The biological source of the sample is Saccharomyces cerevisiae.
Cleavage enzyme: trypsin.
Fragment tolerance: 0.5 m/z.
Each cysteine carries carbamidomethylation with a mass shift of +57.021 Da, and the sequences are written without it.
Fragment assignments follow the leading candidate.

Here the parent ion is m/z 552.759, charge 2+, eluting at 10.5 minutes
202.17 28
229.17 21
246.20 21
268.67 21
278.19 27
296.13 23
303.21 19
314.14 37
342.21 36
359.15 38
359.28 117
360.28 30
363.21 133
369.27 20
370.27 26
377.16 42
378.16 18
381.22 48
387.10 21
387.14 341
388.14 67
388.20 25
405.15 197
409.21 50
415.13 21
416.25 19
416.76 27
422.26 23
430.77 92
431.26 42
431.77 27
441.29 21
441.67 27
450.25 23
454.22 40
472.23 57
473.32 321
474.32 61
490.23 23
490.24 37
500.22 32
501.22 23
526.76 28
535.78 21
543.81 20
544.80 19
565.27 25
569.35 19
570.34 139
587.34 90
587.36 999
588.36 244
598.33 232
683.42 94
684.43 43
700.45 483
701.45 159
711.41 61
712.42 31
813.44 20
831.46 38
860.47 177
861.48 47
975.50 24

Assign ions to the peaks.
* 587.36 = y5+
* 700.45 = y6+
* 387.14 = b3-H2O+
* 473.32 = y4+
* 588.36 = y5+ M+1
* 405.15 = b3+
* 860.47 = y7+
* 701.45 = y6+ M+1
* 570.34 = y5-NH3+
* 359.28 = y3+
* 683.42 = y6-NH3+
* 430.77 = y7++
* 474.32 = y4+ M+1
* 861.48 = y7+ M+1
* 684.43 = y6-NH3+ M+1
* 377.16 = a3+
* 490.24 = a4+
* 342.21 = y3-NH3+
* 500.22 = b4-H2O+
* 360.28 = y3+ M+1
* 975.50 = y8+
* 229.17 = y2-NH3+
* 246.20 = y2+
* 569.35 = y5-H2O+

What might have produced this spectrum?
EDCINNLAR [almost certain]